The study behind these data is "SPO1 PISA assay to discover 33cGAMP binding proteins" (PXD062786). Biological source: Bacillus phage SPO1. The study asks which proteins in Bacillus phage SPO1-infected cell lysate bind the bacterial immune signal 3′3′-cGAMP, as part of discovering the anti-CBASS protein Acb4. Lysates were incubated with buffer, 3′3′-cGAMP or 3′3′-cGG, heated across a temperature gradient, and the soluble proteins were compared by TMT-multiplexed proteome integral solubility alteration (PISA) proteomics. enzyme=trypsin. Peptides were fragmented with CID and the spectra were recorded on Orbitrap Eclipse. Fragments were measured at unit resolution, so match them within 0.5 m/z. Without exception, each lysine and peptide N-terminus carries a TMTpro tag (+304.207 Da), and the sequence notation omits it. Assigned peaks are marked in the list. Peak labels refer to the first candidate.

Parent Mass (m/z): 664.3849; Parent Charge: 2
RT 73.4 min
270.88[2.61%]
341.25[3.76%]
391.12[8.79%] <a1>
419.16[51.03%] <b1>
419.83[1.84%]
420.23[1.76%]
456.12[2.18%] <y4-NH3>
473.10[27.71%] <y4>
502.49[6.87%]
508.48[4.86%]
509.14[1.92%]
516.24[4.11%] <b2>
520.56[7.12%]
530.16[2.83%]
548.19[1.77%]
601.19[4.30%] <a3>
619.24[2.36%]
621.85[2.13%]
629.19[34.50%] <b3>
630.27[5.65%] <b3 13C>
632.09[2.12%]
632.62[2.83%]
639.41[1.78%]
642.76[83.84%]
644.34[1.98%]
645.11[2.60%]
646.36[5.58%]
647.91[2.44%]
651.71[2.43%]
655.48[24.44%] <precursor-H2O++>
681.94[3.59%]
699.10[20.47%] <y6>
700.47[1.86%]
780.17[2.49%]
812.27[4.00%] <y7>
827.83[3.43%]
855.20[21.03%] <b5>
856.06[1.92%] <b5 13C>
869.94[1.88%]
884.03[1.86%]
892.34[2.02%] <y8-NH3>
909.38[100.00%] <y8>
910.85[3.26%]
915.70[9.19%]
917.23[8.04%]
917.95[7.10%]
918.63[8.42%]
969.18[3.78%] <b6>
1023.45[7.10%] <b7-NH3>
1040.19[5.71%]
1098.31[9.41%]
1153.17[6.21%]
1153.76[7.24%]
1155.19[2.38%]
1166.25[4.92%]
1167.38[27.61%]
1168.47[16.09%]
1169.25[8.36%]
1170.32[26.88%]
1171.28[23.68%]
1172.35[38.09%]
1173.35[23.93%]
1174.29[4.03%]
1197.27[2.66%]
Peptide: NPLPENAIR [99%]
Modifications: only the fixed ones | Precursor mass error: -2.1 ppm | Explained intensity: 44% | Cleavages seen: 5 of 8 | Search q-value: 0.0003 | Precursor neutral mass: 1326.755 Da | Order not fixed by the main ion series: P4-E5, A7-R9